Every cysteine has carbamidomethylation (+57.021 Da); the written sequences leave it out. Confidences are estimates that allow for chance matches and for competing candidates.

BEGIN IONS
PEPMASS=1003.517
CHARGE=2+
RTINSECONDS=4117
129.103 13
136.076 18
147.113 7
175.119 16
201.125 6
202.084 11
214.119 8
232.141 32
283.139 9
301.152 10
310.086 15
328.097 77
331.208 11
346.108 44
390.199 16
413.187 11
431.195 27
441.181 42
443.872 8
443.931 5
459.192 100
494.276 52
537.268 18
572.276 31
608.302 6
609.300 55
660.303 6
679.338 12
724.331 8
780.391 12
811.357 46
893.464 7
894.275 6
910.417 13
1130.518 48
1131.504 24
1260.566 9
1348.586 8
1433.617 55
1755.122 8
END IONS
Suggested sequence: NSVGGVETAQGILTAAFGGEK
Estimated confidence: probable
Modified residues: none; Chemical formula: C86H140N24O31; Theoretical neutral mass: 2005.0116 Da; Explained intensity: 13%; Bond coverage: 9 of 20; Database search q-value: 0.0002; Measured neutral mass: 2005.019 Da
Peak annotations: 129.10 y1-H2O+; 147.11 y1+; 202.08 b2+; 283.14 b3-H2O+; 301.15 b3+; 390.20 y4+; 537.27 y5+; 608.30 y6+; 679.34 y7+; 780.39 y8+; 893.46 y9+

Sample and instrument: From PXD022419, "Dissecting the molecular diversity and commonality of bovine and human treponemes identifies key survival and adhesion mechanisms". Conditions of this sample: material: cell pellet. The digestion used trypsin. For these measurements the instrument was Q Exactive.